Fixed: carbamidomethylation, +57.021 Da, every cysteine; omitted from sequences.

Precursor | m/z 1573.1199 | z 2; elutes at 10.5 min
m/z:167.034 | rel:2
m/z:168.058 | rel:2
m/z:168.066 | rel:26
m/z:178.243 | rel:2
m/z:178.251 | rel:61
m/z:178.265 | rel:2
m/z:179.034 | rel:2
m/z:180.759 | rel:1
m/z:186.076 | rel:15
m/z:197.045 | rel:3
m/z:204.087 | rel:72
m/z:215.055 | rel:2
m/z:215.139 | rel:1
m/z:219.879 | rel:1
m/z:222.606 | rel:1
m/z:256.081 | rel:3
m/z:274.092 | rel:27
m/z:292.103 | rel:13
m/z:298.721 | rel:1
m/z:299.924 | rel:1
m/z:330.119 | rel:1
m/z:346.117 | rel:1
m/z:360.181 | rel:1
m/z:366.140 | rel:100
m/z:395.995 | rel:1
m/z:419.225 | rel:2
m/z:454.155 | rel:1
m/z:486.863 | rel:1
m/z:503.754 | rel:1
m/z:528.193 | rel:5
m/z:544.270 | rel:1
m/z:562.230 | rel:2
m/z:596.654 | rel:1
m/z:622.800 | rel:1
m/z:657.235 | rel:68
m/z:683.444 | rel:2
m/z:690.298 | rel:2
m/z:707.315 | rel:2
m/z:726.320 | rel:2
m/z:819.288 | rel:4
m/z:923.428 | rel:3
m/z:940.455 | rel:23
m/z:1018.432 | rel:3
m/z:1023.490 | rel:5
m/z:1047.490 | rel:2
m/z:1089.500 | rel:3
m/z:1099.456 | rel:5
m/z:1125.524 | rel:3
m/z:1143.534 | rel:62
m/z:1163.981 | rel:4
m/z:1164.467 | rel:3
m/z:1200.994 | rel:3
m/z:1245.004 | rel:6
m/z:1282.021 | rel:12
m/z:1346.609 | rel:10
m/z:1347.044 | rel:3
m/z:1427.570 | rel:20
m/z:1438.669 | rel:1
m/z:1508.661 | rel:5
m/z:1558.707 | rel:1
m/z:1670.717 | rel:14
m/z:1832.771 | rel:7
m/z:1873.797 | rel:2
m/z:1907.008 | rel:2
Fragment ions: 419.23 is y4; 726.32 is y6; 215.14 is b2; 707.32 is b6; 562.23 is y5-NH3; 690.30 is b6-NH3; 168.07 is HexNAc-2H2O; 186.08 is HexNAc-H2O; 204.09 is HexNAc; 274.09 is NeuAc-H2O; 292.10 is NeuAc; 366.14 is HexHexNAc; 528.19 is Hex2HexNAc; 657.24 is HexHexNAcNeuAc; 940.46 is Y0; 1143.53 is Y1; 1346.61 is Y2; 1508.66 is Y3; 1670.72 is Y4; 1832.77 is Y5; 346.12 is internal CNA
Top hit: TLFCN[Glycan:HexNAc4Hex5NeuAc2]ASK
Match confidence: 0.90
Other candidates: none found
Mods: an N-glycan of composition HexNAc4Hex5NeuAc2 on N5
Chemical formula: C124H201N17O74S
Calculated monoisotopic mass: 3144.2208 Da
Mass error: +1.4 ppm
Matched intensity: 71%
Bond coverage: 3 of 7
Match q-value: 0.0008
Taxon: Homo sapiens

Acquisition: The sample derives from Homo sapiens. The protein sample was treated with trypsin for digestion. MS/MS on Orbitrap Fusion Lumos, fragmentation by HCD.